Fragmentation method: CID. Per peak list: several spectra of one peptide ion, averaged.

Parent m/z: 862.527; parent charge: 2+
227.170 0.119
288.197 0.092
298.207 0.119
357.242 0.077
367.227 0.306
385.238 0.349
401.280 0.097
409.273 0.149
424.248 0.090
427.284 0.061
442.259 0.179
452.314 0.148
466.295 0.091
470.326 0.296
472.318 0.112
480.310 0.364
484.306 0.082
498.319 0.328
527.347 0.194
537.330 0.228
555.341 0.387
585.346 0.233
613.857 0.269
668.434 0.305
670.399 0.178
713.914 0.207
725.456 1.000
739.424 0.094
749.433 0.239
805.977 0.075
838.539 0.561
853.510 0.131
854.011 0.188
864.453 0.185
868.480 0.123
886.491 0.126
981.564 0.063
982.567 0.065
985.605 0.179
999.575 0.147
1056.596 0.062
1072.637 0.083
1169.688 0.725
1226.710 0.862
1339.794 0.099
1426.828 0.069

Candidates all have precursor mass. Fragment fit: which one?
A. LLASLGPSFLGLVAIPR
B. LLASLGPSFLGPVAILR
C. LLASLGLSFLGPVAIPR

B, LLASLGPSFLGPVAILR. How many b and y ions match? 24 for A, 27 for B and 18 for C.

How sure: 0.99
Peaks accounted for: 227.170 b2, 288.197 y2, 298.207 b3, 357.242 a4, 367.227 b4-H2O, 385.238 b4, 401.280 y3, 470.326 a5, 472.318 y4, 480.310 b5-H2O, 498.319 b5, 527.347 a6, 537.330 b6-H2O, 555.341 b6, 585.346 y11^2, 613.857 y12^2, 668.434 y6, 670.399 y13^2, 713.914 y14^2, 725.456 y7, 739.424 b8, 749.433 y15^2, 805.977 y16^2, 838.539 y8, 853.510 precursor-H2O^2, 854.011 precursor-NH3^2, 868.480 b9-H2O, 886.491 b9, 981.564 b10-H2O, 982.567 b10-H2O 13C, 985.605 y9, 999.575 b10, 1056.596 b11, 1072.637 y10, 1169.688 y11, 1226.710 y12, 1339.794 y13, 1426.828 y14